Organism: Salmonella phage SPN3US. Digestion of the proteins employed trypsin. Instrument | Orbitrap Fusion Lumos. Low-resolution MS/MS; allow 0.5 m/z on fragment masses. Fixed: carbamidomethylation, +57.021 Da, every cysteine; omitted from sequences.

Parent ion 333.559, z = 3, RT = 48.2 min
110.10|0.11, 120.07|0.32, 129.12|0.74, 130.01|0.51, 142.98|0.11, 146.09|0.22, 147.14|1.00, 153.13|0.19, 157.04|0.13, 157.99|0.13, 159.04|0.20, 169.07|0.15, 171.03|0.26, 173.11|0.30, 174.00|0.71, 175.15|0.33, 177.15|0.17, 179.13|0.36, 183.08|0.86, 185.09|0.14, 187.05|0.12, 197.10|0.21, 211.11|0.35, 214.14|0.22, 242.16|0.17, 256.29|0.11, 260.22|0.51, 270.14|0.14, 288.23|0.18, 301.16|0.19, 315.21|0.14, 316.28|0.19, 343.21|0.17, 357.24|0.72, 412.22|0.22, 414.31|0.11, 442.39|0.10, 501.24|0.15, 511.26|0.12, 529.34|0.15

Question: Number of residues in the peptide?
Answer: The peptide has 9 residues.

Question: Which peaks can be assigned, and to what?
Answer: 147.14 -> y1+; 260.22 -> y2+; 357.24 -> y3+; 179.13 -> y3++; 242.16 -> b2+; 343.21 -> b3+; 442.39 -> b4+; 529.34 -> b5+; 129.12 -> y1-H2O+; 256.29 -> b5-H2O++; 315.21 -> a3+

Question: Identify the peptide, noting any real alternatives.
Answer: {"KITVSIPLK": 0.99}